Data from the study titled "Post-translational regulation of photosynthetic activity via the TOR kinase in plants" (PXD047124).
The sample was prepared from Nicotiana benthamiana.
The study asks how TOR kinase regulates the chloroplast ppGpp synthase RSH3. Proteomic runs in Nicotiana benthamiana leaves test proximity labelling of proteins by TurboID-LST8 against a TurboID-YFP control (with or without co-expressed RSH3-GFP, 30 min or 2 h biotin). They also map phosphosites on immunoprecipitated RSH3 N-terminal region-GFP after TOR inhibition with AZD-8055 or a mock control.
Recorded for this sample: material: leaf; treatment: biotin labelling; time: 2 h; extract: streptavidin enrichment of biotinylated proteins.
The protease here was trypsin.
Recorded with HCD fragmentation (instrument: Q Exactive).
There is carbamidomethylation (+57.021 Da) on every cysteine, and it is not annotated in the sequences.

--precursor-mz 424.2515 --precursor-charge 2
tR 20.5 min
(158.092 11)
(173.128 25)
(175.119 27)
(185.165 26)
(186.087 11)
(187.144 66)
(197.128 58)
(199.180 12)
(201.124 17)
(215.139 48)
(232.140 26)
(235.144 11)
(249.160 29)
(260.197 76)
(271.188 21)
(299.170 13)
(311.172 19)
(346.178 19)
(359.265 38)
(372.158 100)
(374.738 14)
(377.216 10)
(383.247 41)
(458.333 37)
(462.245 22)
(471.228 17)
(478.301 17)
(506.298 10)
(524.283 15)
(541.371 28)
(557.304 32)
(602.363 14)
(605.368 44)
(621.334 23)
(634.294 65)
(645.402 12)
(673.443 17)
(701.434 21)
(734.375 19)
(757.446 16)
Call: EIM[Oxidation]VVLK (confidence 0.99)
PTMs: oxidation on M3; Chemical formula: C38H70N8O11S; Precursor error: -0.0 ppm; Intensity explained: 38%; Bonds covered: 4 of 6; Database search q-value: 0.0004; Order taken from the database: E1-I2, L6-K7
What each peak is: a2 at 215.14 | y2 at 260.20 | int. M[Oxidation]VV at 346.18 | y3 at 359.27 | b3-H2O at 372.16 | y4 at 458.33 | b4-H2O at 471.23 | y5-CH4SO at 541.37 | y5 at 605.37 | y6-NH3 at 701.43